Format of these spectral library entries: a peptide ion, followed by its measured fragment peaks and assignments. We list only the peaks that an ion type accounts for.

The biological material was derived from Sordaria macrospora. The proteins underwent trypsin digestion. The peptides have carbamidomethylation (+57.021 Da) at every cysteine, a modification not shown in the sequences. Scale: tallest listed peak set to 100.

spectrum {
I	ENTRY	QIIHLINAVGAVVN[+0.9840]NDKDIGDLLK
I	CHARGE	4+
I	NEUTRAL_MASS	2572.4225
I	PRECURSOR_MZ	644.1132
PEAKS
(186.09) 6 <NA internal>; (214.16) 10 <a2>
(228.13) 50 <IN internal>; (251.15) 10 <IH internal>
(260.20) 17 <y2>; (286.14) 15 <DIG internal>
(327.20) 6 <VGAV internal>; (337.23) 5 <b3-18>
(364.23) 6 <IIH internal>; (373.28) 10 <y3>
(399.23) 9 <IGDL internal>; (470.29) 5 <y4-18>
(474.28) 16 <b4-18>; (475.27) 20 <b4-17>
(492.30) 7 <b4>; (545.33) 13 <y5>
(565.81) 11 <y10^2+>; (587.37) 7 <b5-18>
(588.35) 22 <b5-17>; (605.38) 25 <b5>
(658.41) 31 <y6>; (701.44) 20 <b6-17>
(718.46) 13 <b6>; (773.44) 21 <y7>
(814.49) 51 <b7-18>; (815.48) 31 <b7-17>
(832.50) 40 <b7>; (835.96) 5 <y16^2+>
(885.53) 41 <b8-18>; (886.52) 67 <b8-17>
(901.54) 8 <y8>; (903.54) 77 <b8>
(1016.56) 8 <y9>; (1130.62) 15 <y10>
(1228.60) 8 <y11-17>; (1245.62) 100 <y11>
(1344.71) 86 <y12>; (1571.83) 88 <y15>
}
Probability: 98%

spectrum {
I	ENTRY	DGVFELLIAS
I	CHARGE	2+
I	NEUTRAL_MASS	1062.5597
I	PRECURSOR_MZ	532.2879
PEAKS
(86.10) 100 <Imm-L/I>; (88.04) 6 <a1>
(106.05) 71 <y1>; (120.08) 23 <Imm-F>
(157.13) 5 <IA-28 internal>; (159.08) 17 <y2-18>
(173.06) 10 <b2>; (177.09) 73 <y2>
(185.13) 18 <IA internal>; (199.18) 10 <LL-28 internal>
(227.18) 26 <LL internal>; (272.12) 21 <b3>
(272.16) 9 <y3-18>; (277.12) 28 <FE internal>
(340.26) 5 <LLI internal>; (356.22) 17 <ELL internal>
(390.20) 50 <FEL internal>; (433.21) 7 <GVFE internal>
(503.29) 16 <FELL internal>; (548.24) 8 <b5>
(643.31) 11 <b6-18>; (661.32) 30 <b6>
(756.39) 6 <b7-18>; (774.40) 12 <b7>
}
Probability: 99%